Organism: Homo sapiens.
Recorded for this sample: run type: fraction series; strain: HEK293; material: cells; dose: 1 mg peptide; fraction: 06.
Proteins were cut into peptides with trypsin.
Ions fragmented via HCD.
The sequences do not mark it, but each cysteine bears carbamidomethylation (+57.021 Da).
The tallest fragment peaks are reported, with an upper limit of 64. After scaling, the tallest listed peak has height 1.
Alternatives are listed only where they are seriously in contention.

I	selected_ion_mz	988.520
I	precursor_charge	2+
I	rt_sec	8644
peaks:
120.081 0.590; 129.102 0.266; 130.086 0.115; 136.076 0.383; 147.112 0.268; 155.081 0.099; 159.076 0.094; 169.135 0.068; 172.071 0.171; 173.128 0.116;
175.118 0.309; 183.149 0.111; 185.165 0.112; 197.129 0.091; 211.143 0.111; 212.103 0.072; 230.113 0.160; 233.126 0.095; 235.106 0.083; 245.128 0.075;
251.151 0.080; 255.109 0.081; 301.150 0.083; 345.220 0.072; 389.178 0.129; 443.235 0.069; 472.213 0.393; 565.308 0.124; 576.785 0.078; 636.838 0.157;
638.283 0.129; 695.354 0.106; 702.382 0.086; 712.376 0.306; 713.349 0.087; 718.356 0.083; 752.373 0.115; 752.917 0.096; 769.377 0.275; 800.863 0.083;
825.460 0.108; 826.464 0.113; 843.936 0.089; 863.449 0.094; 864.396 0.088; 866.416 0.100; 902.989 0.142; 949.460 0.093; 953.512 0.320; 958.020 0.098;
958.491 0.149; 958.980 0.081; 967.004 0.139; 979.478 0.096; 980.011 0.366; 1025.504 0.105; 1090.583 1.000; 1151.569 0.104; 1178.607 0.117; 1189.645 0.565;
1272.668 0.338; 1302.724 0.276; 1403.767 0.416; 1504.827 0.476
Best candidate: [Carbamyl]-QTQATTLVHQIFGGYLR (99%)
PTMs: carbamylation on the N-terminus
Share of listed intensity explained: 63%
From protein: Ubiquitin carboxyl-terminal hydrolase 36 (USP36, Q9P275)
Residues: 234-250
Taxon: Homo sapiens
Precursor neutral mass: 1975.025 Da
Identified fragments: 120.081 = immonium F, 136.076 = immonium Y, 172.071 = b1, 175.118 = y1, 212.103 = int. TQ-H2O, 230.113 = int. TQ, 245.128 = a2, 255.109 = b2-H2O, 301.150 = int. TQA, 472.213 = b4, 565.308 = y5, 695.354 = y6-NH3, 702.382 = y12++, 712.376 = y6, 752.917 = y13++, 769.377 = b7-H2O, 825.460 = y7, 826.464 = y7 isotope, 902.989 = y16++, 953.512 = y8, 980.011 = p-NH3++, 1090.583 = y9, 1151.569 = b10, 1189.645 = y10, 1302.724 = y11, 1403.767 = y12, 1504.827 = y13